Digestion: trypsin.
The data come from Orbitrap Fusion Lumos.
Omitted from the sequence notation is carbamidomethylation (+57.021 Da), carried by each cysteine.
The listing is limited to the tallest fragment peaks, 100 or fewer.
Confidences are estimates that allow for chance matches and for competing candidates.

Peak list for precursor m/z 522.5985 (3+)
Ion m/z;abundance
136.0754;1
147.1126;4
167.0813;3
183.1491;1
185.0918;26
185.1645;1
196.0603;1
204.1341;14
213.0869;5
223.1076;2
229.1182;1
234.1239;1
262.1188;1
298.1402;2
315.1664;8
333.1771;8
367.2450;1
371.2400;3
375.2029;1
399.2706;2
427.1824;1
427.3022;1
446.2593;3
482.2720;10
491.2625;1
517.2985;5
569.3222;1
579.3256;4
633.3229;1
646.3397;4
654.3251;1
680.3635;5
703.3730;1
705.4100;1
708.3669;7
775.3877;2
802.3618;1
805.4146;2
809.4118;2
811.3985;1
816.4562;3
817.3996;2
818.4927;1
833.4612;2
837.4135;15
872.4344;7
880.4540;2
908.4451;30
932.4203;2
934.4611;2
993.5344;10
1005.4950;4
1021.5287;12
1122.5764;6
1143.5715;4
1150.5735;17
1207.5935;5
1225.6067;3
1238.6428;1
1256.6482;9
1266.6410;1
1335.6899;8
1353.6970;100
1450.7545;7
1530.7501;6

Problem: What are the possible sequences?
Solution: DPPIRDPEEAIEGK
Probability: 99%

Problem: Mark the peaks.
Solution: 147.1126 -> y1, 204.1341 -> y2, 333.1771 -> y3, 446.2593 -> y4, 517.2985 -> y5, 646.3397 -> y6, 775.3877 -> y7, 872.4344 -> y8, 1143.5715 -> y10, 1256.6482 -> y11, 1353.6970 -> y12, 1450.7545 -> y13, 213.0869 -> b2, 579.3256 -> b5, 315.1664 -> y3-H2O, 1238.6428 -> y11-H2O, 1335.6899 -> y12-H2O, 185.0918 -> a2, 367.2450 -> int PIR, 427.1824 -> int PEEA, 482.2720 -> int PIRD, 708.3669 -> int PIRDPE